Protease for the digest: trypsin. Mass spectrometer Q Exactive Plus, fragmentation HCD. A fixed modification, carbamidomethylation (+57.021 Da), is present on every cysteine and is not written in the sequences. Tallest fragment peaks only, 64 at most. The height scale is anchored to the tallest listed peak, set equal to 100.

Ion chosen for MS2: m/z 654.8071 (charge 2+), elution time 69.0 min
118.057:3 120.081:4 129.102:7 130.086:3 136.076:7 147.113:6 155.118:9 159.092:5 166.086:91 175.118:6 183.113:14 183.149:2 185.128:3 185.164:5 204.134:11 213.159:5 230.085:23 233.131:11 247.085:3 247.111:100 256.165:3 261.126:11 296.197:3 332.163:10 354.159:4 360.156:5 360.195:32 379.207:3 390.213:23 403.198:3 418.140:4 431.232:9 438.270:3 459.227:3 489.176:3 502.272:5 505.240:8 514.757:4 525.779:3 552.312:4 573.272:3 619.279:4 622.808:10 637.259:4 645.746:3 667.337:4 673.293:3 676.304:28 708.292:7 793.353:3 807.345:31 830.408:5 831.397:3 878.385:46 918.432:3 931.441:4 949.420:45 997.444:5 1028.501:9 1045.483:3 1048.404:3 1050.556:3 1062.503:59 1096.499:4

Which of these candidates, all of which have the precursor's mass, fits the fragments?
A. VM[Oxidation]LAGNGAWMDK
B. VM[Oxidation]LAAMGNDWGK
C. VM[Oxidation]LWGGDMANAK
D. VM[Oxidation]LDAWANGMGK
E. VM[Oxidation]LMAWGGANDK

The answer is B.

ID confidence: very high
Peak assignments:
y1-H2O	129.10
y1-NH3	130.09
y1	147.11
W immonium	159.09
b2-CH4SO	183.11
int LA	185.13
y2	204.13
int M[Oxidation]L-CO	233.13
b2	247.11
int LAA	256.17
int M[Oxidation]L	261.13
b3-CH4SO	296.20
int M[Oxidation]LA	332.16
b3	360.20
y3	390.21
int M[Oxidation]LAA	403.20
int MGND	418.14
b4	431.23
b5-CH4SO	438.27
b5	502.27
y4	505.24
y5	619.28
precursor-CH4SO²⁺	622.81
y6	676.30
y7	807.35
y8	878.39
y9	949.42
y10-NH3	1045.48
y10	1062.50
Looks chimeric with: QGETTHAPLPTYDTYLR, 3+, precursor 654.99. Ions: y1 175.12, y4 552.31, y5 667.34, y6 830.41, y8 1028.50